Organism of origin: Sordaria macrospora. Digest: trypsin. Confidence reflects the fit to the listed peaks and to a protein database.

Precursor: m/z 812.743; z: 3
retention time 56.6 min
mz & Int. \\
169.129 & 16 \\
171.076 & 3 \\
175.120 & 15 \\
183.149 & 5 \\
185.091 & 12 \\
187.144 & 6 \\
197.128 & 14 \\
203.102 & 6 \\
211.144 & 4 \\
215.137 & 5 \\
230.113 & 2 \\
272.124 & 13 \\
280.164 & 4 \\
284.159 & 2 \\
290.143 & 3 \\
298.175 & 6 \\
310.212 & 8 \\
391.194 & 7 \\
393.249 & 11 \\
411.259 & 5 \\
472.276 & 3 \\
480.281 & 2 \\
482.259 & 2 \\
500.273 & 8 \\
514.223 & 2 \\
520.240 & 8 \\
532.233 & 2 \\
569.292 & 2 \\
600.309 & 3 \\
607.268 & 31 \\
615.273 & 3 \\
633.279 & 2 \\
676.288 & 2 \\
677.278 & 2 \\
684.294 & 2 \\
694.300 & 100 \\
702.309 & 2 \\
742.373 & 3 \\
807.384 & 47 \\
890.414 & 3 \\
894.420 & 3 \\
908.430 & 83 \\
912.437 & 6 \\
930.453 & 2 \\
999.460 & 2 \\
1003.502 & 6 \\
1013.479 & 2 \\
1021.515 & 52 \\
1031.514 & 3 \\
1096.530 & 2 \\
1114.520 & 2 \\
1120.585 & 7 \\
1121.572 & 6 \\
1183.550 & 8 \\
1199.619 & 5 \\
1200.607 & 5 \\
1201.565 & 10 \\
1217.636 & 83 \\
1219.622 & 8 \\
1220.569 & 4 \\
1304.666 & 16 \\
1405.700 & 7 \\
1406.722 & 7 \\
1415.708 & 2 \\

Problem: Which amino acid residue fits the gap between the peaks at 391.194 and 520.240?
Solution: Observed 129.046, residue mass 129.043, matched to glutamate (E).

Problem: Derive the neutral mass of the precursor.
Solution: A neutral mass of 2435.207 Da follows from (m/z − 1.00728) × 3.

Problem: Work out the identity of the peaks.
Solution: y1 175.120 | y2 290.143 | y3 391.194 | y4 520.240 | y5 607.268 | y6 694.300 | y7 807.384 | y8 908.430 | y9 1021.515 | y10 1120.585 | y11 1217.636 | y12 1304.666 | b2 203.102 | b5 500.273 | b14 1415.708 | y6-H2O 676.288 | y6-NH3 677.278 | y8-H2O 890.414 | y9-H2O 1003.502 | y11-H2O 1199.619 | y11-NH3 1200.607 | b2-H2O 185.091 | b3-H2O 272.124 | b5-H2O 482.259 | b6-H2O 569.292 | b10-H2O 1013.479 | b12-H2O 1201.565 | a5 472.276 | int PI-CO 183.149 | int LT-CO 187.144 | int PV 197.128 | int PI 211.144 | int LT 215.137 | int TQ 230.113 | int SPI-H2O 280.164 | int SPV 284.159 | int SPI 298.175 | int PVL 310.212 | int PVLT 411.259

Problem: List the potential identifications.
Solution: TTSPISTNTQTSPVLTISSETDR
Match confidence: 98%